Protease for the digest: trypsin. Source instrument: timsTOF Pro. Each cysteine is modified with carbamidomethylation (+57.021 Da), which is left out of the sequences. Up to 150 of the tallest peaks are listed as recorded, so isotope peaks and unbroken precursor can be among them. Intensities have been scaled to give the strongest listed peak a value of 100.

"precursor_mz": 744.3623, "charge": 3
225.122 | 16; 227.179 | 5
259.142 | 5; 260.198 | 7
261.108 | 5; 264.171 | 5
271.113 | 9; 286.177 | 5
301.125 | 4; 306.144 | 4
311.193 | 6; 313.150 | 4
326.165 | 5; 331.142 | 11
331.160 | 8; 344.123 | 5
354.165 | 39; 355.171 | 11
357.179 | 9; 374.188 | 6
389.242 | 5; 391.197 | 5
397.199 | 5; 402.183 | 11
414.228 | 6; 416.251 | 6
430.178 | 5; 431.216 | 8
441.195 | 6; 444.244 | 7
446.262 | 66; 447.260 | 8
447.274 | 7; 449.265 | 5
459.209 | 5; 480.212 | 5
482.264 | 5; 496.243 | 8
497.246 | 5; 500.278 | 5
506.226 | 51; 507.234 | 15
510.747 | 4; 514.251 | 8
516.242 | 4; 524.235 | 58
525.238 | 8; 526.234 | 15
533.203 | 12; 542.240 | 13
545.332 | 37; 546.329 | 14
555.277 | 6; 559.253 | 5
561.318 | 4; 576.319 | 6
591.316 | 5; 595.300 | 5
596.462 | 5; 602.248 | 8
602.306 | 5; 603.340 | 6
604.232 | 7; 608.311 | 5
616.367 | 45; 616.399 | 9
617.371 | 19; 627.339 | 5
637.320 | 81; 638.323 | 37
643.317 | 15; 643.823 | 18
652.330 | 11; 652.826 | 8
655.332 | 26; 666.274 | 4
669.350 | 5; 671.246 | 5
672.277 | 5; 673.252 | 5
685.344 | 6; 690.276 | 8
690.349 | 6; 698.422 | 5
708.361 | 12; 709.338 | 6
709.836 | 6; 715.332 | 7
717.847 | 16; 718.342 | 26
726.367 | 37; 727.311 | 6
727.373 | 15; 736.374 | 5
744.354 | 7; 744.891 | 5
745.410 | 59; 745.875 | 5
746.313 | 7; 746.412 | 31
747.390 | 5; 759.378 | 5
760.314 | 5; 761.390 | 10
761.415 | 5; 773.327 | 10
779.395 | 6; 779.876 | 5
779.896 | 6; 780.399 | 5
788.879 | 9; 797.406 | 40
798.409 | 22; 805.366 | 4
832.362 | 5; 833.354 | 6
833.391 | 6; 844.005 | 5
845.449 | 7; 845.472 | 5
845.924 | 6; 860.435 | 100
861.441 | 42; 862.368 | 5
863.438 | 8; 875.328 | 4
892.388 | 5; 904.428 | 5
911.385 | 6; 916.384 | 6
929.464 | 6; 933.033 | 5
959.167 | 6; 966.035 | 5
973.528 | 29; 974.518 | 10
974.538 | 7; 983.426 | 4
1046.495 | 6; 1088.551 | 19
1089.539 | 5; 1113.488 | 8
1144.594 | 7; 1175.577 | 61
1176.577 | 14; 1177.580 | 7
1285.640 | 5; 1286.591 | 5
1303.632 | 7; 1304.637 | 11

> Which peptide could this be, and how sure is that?
[-17.0265]-QLESTIAAM[+15.9949]QADLDEAVGELK 99%

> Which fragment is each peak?
225.122 b2, 260.198 y2, 286.177 internal-TIA, 326.165 a3, 354.165 b3, 355.171 b3 13C, 357.179 internal-EAVG, 389.242 y3, 431.216 internal-LEST, 441.195 b4, 446.262 y4, 514.251 a5, 524.235 b5-H2O, 525.238 b5-H2O 13C, 542.240 b5, 545.332 y5, 616.367 y6, 617.371 y6 13C, 627.339 a6, 637.320 b6-H2O, 638.323 b6-H2O 13C, 655.332 b6, 708.361 b7-H2O, 709.338 b7-NH3, 717.847 y13 2+, 718.342 y13 2+ 13C, 726.367 b7, 727.373 b7 13C, 779.395 b8-H2O, 779.876 y15-H2O 2+, 780.399 b8-H2O 13C, 788.879 y15 2+, 797.406 b8, 798.409 b8 13C, 860.435 y8, 861.441 y8 13C, 973.528 y9, 974.538 y9 13C, 1088.551 y10

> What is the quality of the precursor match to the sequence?
The theoretical m/z is 744.3631, which gives an error of -1.1 ppm.

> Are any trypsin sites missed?
No, none.